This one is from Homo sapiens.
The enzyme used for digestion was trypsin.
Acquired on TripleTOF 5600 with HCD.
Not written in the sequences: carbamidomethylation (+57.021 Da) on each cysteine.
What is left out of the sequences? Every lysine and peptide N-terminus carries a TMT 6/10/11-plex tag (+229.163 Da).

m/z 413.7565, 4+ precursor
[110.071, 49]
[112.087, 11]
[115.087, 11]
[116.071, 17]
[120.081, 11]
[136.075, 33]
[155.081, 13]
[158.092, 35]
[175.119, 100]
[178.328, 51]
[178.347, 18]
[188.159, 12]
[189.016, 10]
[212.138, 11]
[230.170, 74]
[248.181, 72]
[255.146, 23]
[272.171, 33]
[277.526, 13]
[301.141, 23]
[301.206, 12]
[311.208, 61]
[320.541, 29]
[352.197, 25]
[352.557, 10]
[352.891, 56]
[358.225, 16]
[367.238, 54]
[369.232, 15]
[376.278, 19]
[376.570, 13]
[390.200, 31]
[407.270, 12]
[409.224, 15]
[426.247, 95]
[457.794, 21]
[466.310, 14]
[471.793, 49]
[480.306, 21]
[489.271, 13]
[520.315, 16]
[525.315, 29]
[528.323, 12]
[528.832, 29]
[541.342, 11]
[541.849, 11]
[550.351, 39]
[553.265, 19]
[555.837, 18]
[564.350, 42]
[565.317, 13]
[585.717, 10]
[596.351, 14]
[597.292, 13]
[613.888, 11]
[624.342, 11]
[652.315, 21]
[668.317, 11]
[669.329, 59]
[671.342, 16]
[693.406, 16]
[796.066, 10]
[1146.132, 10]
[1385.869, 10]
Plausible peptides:
- RKSEPAVGPPR [99%]
PTMs: only the fixed ones
Mass error: +2.0 ppm
Explained intensity: 48%
Backbone bonds with an ion: 7 of 10
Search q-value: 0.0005
Source protein: Sorbin and SH3 domain-containing protein 2 (SORBS2, O94875)
Organism: Homo sapiens
Observed mass: 1650.997 Da
Order taken from the database: R1-S3, G8-P9
Peak assignments:
112.087 R-NH3 immonium
155.081 internal-GP
158.092 y1-NH3
175.119 y1
230.170 whole tag
255.146 y2-NH3
272.171 y2
277.526 b3 3+
320.541 b4 3+
352.197 y3-NH3
352.891 b5 3+
376.570 b6 3+
407.270 b3-NH3 2+
409.224 y4-NH3
426.247 y4
471.793 b4-NH3 2+
480.306 b4 2+
520.315 b5-NH3 2+
525.315 y5
528.832 b5 2+
555.837 b6-NH3 2+
564.350 b6 2+
596.351 y6
613.888 b7 2+
693.406 y7